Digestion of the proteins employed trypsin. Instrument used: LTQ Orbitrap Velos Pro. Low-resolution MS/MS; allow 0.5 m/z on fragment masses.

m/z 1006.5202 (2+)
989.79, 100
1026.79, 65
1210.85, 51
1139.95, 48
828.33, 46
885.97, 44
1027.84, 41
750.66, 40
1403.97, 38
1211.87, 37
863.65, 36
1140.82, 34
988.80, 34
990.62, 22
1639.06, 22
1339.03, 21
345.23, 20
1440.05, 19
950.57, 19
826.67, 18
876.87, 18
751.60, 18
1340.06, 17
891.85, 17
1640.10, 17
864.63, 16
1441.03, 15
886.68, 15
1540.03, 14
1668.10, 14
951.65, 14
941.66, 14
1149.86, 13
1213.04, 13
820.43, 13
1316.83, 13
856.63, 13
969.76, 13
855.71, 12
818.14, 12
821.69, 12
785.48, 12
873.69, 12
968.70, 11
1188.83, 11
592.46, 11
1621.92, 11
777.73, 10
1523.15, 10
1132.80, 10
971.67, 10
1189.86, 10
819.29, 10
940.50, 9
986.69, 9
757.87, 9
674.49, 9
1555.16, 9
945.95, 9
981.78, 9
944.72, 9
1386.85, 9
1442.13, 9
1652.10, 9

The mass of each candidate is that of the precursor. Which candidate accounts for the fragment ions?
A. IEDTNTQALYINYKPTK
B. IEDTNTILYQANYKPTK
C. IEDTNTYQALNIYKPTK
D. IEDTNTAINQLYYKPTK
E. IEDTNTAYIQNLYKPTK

Answer: A
Matching b and y ions: 16 for A, 10 for B, 10 for C, 8 for D and 10 for E.

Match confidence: 99%
Labelled peaks:
- 345.23: y3+
- 674.49: b6+
- 750.66: y6+
- 751.60: y6+ isotope
- 777.73: y13++
- 785.48: b7-NH3+
- 828.33: y14++
- 855.71: b8-H2O+
- 856.63: b8-NH3+
- 863.65: y7+
- 864.63: y7+ isotope
- 873.69: b8+
- 968.70: b9-H2O+
- 969.76: b9-NH3+
- 986.69: b9+
- 1026.79: y8+
- 1027.84: y8+ isotope
- 1132.80: b10-NH3+
- 1139.95: y9+
- 1140.82: y9+ isotope
- 1149.86: b10+
- 1210.85: y10+
- 1211.87: y10+ isotope
- 1339.03: y11+
- 1340.06: y11+ isotope
- 1440.05: y12+
- 1441.03: y12+ isotope
- 1540.03: b13+
- 1668.10: b14+